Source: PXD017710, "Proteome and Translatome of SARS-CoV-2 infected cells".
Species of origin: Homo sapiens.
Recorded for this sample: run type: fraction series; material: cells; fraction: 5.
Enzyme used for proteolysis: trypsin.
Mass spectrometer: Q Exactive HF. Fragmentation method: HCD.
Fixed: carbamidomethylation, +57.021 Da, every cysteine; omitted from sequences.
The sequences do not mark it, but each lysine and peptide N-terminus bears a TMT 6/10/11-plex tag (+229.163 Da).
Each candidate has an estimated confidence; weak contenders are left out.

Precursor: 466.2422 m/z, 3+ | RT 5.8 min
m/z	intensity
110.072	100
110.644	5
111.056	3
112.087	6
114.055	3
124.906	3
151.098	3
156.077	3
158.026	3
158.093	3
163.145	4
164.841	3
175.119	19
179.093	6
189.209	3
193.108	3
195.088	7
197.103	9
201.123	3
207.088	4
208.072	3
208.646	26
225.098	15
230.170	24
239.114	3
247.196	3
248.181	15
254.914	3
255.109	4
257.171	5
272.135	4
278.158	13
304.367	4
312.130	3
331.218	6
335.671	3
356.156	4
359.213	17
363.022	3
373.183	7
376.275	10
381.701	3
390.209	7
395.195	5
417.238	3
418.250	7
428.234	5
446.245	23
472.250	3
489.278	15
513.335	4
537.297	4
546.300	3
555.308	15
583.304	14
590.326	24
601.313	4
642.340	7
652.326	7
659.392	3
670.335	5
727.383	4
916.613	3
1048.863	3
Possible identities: {"ESHSHTVTNR": "99%"}
Mods: only the fixed ones; Calculated monoisotopic mass: 1395.7058 Da; Intensity explained: 68%; Bonds covered: 8 of 9; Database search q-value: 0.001; Protein: E3 SUMO-protein ligase PIAS1 (PIAS1, O75925); Protein positions: 623-632
Ion assignments: 175.12 = y1 +R | 390.21 = y3 +TN | 489.28 = y4 +V | 590.33 = y5 +T | 727.38 = y6 +H | 359.21 = b1 +E | 446.25 = b2 +S | 583.30 = b3 +H | 670.34 = b4 +S | 335.67 = b4^2 | 158.09 = y1-NH3 | 272.14 = y2-NH3 | 373.18 = y3-NH3 | 472.25 = y4-NH3 | 428.23 = b2-H2O | 652.33 = b4-H2O | 395.20 = b5-H2O^2 | 331.22 = a1 | 418.25 = a2 | 555.31 = a3 | 642.34 = a4 | 197.10 = SH-CO internal | 201.12 = TV internal | 207.09 = SH-H2O internal | 225.10 = SH internal | 239.11 = HT internal | 312.13 = SHS internal | 110.07 = H immonium | 112.09 = R-NH3 immonium | 230.17 = intact tag